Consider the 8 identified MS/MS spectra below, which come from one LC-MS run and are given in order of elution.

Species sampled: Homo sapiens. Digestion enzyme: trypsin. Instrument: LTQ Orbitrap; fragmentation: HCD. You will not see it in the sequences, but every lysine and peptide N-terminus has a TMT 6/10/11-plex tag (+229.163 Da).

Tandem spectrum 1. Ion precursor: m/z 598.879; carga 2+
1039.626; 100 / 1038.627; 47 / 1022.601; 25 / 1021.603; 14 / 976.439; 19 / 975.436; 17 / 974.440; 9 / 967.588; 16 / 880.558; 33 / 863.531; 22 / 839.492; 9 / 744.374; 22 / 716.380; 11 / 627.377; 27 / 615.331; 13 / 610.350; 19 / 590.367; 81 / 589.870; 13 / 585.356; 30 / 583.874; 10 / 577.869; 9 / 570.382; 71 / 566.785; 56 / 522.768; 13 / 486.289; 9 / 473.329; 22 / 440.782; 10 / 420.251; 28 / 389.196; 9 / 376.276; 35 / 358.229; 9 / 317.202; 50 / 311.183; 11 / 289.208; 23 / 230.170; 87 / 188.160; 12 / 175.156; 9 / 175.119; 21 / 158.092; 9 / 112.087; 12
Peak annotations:
y1: 376.276
y2: 473.329
y3: 570.382
y6: 880.558
y6++: 440.782
b1: 317.202
b4: 627.377
y6-NH3: 863.531
b4-NH3: 610.350
a1: 289.208
prec-H2O++: 589.870
prec-NH3++: 590.367
PGR internal: 311.183
Imm-R-NH3: 112.087
cleaved tag: 230.170
What it could be:
* SPGRPPK | near certain
Theoretical neutral mass: 1195.7443 Da

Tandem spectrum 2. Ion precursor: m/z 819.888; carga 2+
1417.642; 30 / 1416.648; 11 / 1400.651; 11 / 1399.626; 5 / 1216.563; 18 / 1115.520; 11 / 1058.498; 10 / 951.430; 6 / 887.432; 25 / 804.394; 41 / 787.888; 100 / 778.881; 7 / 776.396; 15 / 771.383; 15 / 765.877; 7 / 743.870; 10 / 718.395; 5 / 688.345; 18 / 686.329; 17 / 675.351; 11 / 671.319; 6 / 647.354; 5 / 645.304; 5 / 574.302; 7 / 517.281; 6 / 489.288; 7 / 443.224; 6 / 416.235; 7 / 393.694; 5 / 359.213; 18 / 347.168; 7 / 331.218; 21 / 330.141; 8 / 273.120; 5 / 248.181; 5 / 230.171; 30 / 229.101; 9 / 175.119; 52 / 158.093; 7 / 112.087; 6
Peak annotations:
y1: 175.119
y3: 347.168
y6: 688.345
b1: 359.213
b2: 416.235
b3: 517.281
b4: 574.302
b5: 675.351
b6: 804.394
b7: 951.430
y1-NH3: 158.093
y2-NH3: 273.120
y3-NH3: 330.141
y4-NH3: 443.224
y6-NH3: 671.319
y7-CH4SO: 771.383
y10-CH4SO: 1058.498
y12-CH4SO: 1216.563
b7-CH4SO: 887.432
b9-CH4SO: 1115.520
b12-CH4SO: 1400.651
a1: 331.218
a3: 489.288
a5: 647.354
a6: 776.396
prec-CH4SO++: 787.888
Imm-R-NH3: 112.087
cleaved tag: 230.171
What it could be:
* EGTGTEM(ox)PMIGDR | near certain
Theoretical neutral mass: 1637.7592 Da

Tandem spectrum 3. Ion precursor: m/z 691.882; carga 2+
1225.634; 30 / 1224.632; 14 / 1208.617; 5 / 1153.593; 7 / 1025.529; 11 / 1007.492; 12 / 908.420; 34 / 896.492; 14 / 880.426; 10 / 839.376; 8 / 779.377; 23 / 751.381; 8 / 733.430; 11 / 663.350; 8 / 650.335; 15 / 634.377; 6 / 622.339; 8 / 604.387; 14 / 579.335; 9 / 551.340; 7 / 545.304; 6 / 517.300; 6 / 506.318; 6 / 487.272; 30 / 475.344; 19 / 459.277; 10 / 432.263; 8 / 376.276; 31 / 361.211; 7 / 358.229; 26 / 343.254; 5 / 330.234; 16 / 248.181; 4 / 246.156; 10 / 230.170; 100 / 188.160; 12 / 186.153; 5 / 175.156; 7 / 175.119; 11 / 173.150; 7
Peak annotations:
y1: 376.276
y2: 475.344
y3: 604.387
y4: 733.430
y5: 896.492
y6: 1025.529
b1: 358.229
b2: 487.272
b3: 650.335
b4: 779.377
b5: 908.420
b6: 1007.492
a1: 330.234
a2: 459.277
a3: 622.339
a4: 751.381
a5: 880.426
cleaved tag: 230.170
What it could be:
* QEYEEVK | near certain
Theoretical neutral mass: 1381.7495 Da

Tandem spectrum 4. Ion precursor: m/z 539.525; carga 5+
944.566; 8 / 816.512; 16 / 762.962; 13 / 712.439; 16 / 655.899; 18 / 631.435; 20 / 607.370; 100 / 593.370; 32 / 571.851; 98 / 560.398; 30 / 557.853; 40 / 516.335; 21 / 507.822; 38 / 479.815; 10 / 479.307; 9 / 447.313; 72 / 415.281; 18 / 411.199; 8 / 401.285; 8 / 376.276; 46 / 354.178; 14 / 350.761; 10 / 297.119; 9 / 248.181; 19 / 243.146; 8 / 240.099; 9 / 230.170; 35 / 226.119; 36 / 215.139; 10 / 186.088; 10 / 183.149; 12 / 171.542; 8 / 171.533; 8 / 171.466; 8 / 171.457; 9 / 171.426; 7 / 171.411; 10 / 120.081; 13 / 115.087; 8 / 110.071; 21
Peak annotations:
y1: 376.276
y2: 447.313
y3: 560.398
y4: 631.435
y6: 816.512
y7: 944.566
b2++: 350.761
b3++: 415.281
b4++: 479.307
b5++: 507.822
b6++: 571.851
b7++: 607.370
b8++: 655.899
b9++: 712.439
b10++: 762.962
QG internal: 186.088
IT internal: 215.139
PQ internal: 226.119
PQQ internal: 354.178
PQQG internal: 411.199
cleaved tag: 230.170
What it could be:
* LKEQGQAPITPQQGQALAK | near certain
Theoretical neutral mass: 2692.5844 Da

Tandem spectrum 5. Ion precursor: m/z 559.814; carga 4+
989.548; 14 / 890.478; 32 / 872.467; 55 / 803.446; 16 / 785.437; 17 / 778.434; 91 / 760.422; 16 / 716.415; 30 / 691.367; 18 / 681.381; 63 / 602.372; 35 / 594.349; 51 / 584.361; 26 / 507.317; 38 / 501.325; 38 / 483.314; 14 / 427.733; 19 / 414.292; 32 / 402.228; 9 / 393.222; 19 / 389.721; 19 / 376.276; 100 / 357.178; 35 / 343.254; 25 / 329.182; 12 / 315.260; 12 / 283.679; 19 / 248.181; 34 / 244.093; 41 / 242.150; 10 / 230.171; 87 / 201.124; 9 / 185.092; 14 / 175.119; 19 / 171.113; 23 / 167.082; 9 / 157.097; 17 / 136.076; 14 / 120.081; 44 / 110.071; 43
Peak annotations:
y1: 376.276
y2: 507.317
y3: 594.349
y4: 681.381
y5: 778.434
y5++: 389.721
b1: 343.254
b2: 414.292
b3: 501.325
b4: 602.372
b5: 716.415
b6: 803.446
b7: 890.478
b8: 989.548
y5-H2O: 760.422
b3-H2O: 483.314
b4-H2O: 584.361
b6-H2O: 785.437
b7-H2O: 872.467
a1: 315.260
PS-CO internal: 157.097
PS-H2O internal: 167.082
LG internal: 171.113
PS internal: 185.092
LGA internal: 242.150
GAD internal: 244.093
LGAD internal: 357.178
cleaved tag: 230.171
What it could be:
* LASTNSSVLGADLPSSMK | near certain
Theoretical neutral mass: 2235.2186 Da

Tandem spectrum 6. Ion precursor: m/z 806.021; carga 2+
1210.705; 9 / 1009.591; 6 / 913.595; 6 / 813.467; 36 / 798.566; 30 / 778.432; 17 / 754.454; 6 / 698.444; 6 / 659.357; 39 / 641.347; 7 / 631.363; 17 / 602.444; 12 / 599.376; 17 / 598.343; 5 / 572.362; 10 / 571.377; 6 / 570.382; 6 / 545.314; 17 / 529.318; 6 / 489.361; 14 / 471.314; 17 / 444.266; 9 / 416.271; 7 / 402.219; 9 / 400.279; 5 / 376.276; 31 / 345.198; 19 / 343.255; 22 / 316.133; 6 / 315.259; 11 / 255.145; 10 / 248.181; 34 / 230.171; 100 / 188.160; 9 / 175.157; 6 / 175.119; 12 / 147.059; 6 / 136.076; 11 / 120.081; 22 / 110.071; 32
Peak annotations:
y1: 376.276
y2: 489.361
y3: 602.444
y5: 798.566
y6: 913.595
b1: 343.255
b2: 471.314
b3: 599.376
b4: 698.444
b5: 813.467
b7: 1009.591
a1: 315.259
a3: 571.377
cleaved tag: 230.171
What it could be:
* LQQVDPVLLK | very likely
Theoretical neutral mass: 1610.0173 Da

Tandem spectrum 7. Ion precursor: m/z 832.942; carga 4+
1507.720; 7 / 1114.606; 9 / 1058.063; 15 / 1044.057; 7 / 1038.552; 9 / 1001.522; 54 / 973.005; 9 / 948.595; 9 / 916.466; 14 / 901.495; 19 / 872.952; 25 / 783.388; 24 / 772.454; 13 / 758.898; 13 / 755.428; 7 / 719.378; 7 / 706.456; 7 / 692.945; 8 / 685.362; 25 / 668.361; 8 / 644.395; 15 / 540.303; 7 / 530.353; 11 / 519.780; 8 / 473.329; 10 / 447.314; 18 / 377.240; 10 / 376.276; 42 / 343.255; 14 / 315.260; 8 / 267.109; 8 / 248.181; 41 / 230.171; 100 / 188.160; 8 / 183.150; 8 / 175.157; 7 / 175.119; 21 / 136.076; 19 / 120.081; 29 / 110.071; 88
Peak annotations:
y1: 376.276
y2: 447.314
b1: 377.240
b2: 540.303
b3: 668.361
y3-CH4SO: 530.353
y4-CH4SO: 644.395
y5-CH4SO: 772.454
y6-CH4SO: 901.495
y7-CH4SO: 1038.552
Imm-H: 110.071
Imm-F: 120.081
Imm-Y: 136.076
cleaved tag: 230.171
What it could be:
* FYQNNKDFIDSLGLLHEQNM(ox)AK | very likely
Theoretical neutral mass: 3327.7530 Da

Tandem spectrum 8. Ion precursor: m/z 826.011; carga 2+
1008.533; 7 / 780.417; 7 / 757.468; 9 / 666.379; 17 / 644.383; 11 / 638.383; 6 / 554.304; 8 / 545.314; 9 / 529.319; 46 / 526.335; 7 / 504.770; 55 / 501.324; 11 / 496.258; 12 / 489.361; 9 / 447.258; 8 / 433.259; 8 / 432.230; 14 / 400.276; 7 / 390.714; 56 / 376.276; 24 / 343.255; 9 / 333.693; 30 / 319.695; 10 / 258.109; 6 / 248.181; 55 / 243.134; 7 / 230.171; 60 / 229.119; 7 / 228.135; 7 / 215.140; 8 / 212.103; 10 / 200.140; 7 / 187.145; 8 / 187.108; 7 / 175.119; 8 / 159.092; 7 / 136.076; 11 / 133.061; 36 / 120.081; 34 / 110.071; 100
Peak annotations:
y1: 376.276
y2: 489.361
b2: 432.230
b3: 545.314
b4: 644.383
b5: 757.468
Imm-Y: 136.076
cleaved tag: 230.171
What it could be:
* SDLVLLYELK | very likely
Theoretical neutral mass: 1650.0010 Da